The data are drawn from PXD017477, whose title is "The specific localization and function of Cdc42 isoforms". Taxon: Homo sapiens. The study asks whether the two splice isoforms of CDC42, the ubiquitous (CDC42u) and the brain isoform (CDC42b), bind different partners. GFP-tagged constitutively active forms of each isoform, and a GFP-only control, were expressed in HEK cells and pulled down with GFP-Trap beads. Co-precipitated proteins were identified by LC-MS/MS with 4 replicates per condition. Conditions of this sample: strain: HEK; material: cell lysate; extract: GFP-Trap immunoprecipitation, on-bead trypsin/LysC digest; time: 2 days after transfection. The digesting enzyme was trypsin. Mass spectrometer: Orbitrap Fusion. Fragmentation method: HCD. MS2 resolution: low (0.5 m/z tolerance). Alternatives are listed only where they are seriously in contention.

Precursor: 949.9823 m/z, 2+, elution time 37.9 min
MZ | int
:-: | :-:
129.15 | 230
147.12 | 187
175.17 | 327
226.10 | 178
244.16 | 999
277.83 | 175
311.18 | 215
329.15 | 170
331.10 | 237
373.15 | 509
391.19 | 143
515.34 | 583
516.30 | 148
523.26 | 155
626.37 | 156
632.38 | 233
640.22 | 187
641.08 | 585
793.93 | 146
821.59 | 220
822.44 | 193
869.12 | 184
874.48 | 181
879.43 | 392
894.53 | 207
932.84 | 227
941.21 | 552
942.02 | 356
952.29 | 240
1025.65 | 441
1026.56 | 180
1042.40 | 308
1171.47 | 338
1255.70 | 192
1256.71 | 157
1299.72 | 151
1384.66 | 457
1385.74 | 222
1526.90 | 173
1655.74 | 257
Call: SERPPTILMTEEPSSPK
Est. probability: 99%
PTMs: none
Theoretical neutral mass: 1897.9455 Da
Error: +2.4 ppm
Intensity explained: 57%
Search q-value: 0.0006
From protein: F-actin-uncapping protein LRRC16A (CARMIL1, Q5VZK9)
Protein's organism: Homo sapiens
Neutral mass: 1897.950 Da
Order taken from the database: S1-R3, P4-L8, T10-E11, P13-S14
Interpreted peaks: y1-H2O at 129.15; y1 at 147.12; y2-H2O at 226.10; y2 at 244.16; y3 at 331.10; b3 at 373.15; y5 at 515.34; y5 M+1 at 516.30; y6-H2O at 626.37; a6 at 640.22; y8 at 874.48; b8 at 894.53; parent-H2O++ at 941.21; b9 at 1025.65; b9 M+1 at 1026.56; b11 at 1255.70; b11 M+1 at 1256.71; b12 at 1384.66; b12 M+1 at 1385.74; y14 at 1526.90; b15 at 1655.74